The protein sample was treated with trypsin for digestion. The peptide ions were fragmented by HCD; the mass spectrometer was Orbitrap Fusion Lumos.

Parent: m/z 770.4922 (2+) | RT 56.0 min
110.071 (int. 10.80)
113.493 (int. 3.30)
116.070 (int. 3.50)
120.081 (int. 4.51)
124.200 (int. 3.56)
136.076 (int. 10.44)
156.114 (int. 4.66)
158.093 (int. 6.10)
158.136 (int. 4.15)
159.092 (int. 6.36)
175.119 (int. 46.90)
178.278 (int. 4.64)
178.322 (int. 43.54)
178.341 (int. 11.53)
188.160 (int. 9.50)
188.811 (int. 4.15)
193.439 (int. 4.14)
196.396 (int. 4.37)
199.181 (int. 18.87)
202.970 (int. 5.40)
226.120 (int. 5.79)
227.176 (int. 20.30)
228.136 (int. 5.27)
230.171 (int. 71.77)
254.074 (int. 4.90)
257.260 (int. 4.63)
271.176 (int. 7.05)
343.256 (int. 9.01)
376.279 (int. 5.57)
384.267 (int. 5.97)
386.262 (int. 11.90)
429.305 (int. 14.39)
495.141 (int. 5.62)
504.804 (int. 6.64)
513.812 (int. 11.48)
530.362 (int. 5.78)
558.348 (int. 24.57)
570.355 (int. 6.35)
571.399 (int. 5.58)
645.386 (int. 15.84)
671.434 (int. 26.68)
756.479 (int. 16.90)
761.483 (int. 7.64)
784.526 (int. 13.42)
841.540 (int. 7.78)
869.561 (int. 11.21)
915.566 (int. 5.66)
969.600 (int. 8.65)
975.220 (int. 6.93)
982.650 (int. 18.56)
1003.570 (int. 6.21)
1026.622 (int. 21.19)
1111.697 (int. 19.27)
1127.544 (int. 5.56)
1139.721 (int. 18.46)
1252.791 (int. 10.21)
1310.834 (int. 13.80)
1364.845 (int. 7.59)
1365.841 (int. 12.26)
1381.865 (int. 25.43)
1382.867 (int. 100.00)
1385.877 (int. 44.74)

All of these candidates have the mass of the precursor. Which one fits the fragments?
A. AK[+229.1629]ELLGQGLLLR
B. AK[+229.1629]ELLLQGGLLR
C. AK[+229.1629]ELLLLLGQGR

(A)
b and y ions matched to peaks: 17 for A, 13 for B and 10 for C.

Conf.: 99%
Ions assigned: y1-NH3 158.093; y1 175.119; whole tag 230.171; y2-NH3 271.176; y3-NH3 384.267; b2 429.305; b8-H2O²⁺ 504.804; b8²⁺ 513.812; a3 530.362; b3 558.348; b9²⁺ 570.355; y5 571.399; b4 671.434; y7 756.479; precursor-H2O²⁺ 761.483; b5 784.526; b6 841.540; y8 869.561; b7 969.600; y9 982.650; b8 1026.622; y10 1111.697; b9 1139.721; b10 1252.791